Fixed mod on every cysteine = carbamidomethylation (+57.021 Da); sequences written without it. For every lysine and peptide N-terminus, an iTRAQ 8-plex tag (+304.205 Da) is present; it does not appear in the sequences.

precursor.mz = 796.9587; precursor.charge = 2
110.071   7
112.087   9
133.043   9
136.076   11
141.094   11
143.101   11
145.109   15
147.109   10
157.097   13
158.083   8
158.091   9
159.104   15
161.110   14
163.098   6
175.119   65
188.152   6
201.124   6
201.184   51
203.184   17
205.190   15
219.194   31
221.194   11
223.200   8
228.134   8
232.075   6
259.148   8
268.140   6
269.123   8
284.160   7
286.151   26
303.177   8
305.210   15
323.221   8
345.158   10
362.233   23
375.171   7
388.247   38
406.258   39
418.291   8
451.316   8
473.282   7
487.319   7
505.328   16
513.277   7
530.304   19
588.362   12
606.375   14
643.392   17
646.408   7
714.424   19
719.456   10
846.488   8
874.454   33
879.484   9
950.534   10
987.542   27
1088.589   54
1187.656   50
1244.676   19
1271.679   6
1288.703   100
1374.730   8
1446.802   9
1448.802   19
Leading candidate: TVTLCALGGIQR
Reliability: 0.99
Other candidates: n/a
PTMs: only the fixed ones
Chemical formula: C61[13C]7H121N20[15N]O20S
Precursor error: +0.4 ppm
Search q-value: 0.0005
Protein match: urease (PHATRDRAFT_29702, B7G7W5)
Residues: 254-265
Species: Phaeodactylum tricornutum
Precursor neutral mass: 1591.903 Da
Explained peaks:
| m/z | ion |
|---|---|
| 175.119 | y(1) |
| 1088.589 | y(10) |
| 1187.656 | y(11) |
| 406.258 | b(1) |
| 874.454 | y(8) |
| 987.542 | y(9) |
| 286.151 | y(2)-NH3 |
| 530.304 | y(5) |
| 714.424 | y(7) |
| 643.392 | y(6) |
| 505.328 | b(2) |
| 305.210 | intact tag |
| 606.375 | b(3) |
| 588.362 | b(3)-H2O |
| 345.158 | internal LCA |
| 950.534 | b(6) |
| 719.456 | b(4) |
| 112.087 | Imm-R-NH3 |
| 133.043 | Imm-C(cam) |
| 879.484 | b(5) |
| 158.091 | y(1)-NH3 |
| 228.134 | internal LGG |
| 303.177 | y(2) |
| 513.277 | y(5)-NH3 |
| 473.282 | y(4) |
| 375.171 | internal TLC |
| 487.319 | b(2)-H2O |
| 232.075 | internal CA |
| 201.124 | internal VT |

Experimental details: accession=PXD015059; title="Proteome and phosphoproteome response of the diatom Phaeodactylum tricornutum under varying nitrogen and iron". Organism(s): Phaeodactylum tricornutum. Sample details: material: cells. Digestion enzyme: trypsin. Note that the instrument was LTQ Orbitrap Velos.